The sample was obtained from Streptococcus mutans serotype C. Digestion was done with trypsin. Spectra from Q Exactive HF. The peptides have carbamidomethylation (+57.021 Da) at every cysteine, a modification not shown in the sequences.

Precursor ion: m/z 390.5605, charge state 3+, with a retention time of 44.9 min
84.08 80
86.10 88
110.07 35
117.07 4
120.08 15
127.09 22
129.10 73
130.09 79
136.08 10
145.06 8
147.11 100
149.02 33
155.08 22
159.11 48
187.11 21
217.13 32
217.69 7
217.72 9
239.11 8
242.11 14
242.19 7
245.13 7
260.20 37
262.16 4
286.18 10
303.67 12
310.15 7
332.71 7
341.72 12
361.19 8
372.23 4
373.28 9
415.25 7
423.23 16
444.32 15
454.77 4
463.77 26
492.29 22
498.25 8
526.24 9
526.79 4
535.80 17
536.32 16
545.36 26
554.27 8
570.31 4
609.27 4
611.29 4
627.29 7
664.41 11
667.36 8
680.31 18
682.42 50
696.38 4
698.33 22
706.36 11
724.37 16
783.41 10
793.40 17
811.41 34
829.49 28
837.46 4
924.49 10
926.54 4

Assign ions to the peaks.
  147.11 y1 +K
  260.20 y2 +L
  373.28 y3 +L
  444.32 y4 +A
  545.36 y5 +T
  682.42 y6 +H
  341.72 y6++
  829.49 y7 +F
  415.25 y7++
  926.54 y8 +P
  463.77 y8++
  492.29 y9++ +G
  535.80 y10++ +S
  187.11 b2 +VS
  129.10 y1-H2O
  130.09 y1-NH3
  242.19 y2-H2O
  664.41 y6-H2O
  332.71 y6-H2O++
  454.77 y8-H2O++
  526.79 y10-H2O++
  159.11 a2
  117.07 int SG-CO
  127.09 int GP-CO
  145.06 int SG
  155.08 int GP
  217.13 int PF-CO
  239.11 int HT
  242.11 int SGP
  245.13 int PF
  286.18 int TAL
  310.15 int HTA
  423.23 int HTAL
  554.27 int PFHTA
  667.36 int PFHTAL
  84.08 K-NH3 immonium
  86.10 L/I immonium
  110.07 H immonium
  120.08 F immonium

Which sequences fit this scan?
VSGPFHTALLK
Reliability: confident
Could also be: none

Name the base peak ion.
Ion: y1. m/z: 147.11. Corresponds to the last residue (K), charge 1+.

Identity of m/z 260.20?
m/z 260.20 represents y2, namely the last 2 residues (LK), charge 1+.